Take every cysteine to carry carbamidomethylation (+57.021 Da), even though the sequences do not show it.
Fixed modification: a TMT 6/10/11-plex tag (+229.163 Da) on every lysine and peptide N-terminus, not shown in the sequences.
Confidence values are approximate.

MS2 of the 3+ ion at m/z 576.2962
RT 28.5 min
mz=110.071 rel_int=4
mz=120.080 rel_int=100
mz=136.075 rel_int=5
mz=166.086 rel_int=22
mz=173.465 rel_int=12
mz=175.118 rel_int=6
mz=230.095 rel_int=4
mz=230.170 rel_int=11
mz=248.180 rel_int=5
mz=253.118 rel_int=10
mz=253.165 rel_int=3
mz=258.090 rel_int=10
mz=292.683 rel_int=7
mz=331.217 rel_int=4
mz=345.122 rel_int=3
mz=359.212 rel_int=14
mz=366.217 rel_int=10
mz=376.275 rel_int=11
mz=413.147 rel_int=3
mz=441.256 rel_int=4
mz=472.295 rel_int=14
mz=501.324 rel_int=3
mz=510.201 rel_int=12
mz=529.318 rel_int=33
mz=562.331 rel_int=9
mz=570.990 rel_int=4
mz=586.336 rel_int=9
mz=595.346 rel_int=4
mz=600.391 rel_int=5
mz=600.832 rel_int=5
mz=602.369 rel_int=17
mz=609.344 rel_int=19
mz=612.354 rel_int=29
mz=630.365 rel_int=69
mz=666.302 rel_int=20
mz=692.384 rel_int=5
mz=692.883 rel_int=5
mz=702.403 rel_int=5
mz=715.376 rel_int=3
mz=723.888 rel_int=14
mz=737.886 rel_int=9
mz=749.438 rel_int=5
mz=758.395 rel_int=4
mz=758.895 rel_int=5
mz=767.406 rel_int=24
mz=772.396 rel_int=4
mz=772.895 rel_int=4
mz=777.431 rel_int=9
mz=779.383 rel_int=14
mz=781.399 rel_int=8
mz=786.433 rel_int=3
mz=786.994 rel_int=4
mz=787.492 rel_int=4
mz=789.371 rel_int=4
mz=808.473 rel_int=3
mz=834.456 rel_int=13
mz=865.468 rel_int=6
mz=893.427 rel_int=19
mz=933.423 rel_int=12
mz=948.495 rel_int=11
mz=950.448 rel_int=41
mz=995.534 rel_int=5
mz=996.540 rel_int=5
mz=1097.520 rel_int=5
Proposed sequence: ELGTFGNLRPCSF
Posterior probability: 99%
Competing matches: nothing close
Calculated monoisotopic mass: 1725.8711 Da
Error: -2.5 ppm
Intensity explained: 74%
Bond coverage: 12 of 12
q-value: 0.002
Species: Chaetomium thermophilum
Observed mass: 1725.867 Da
Termini: one end was not made by the enzyme
Interpreted peaks:
166.09 → y1
253.12 → y2
413.15 → y3
510.20 → y4
666.30 → y5
779.38 → y6
893.43 → y7
950.45 → y8
1097.52 → y9
359.21 → b1
472.30 → b2
529.32 → b3
630.37 → b4
777.43 → b5
834.46 → b6
948.50 → b7
609.34 → b9(2+)
737.89 → b11(2+)
781.40 → b12(2+)
933.42 → y8-NH3
612.35 → b4-H2O
600.83 → b9-NH3(2+)
772.40 → b12-H2O(2+)
772.90 → b12-NH3(2+)
331.22 → a1
501.32 → a3
602.37 → a4
749.44 → a5
230.10 → int. PC-CO
258.09 → int. PC
345.12 → int. PCS
441.26 → int. GNLR
120.08 → imm(F)
230.17 → tag ion

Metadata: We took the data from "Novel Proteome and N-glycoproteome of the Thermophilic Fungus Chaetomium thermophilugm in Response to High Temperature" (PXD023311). In terms of species, the sample is from Thermochaetoides thermophila. Sample conditions: strain: CGMCC 3.17990; material: mycelium; medium: CCM medium; time: 3 days growth; temperature: 30, 50 and 55 °C mixed in one TMT set; fraction: 16. Proteins were proteolysed with trypsin. MS2 spectra: HCD, acquired on Q Exactive Plus.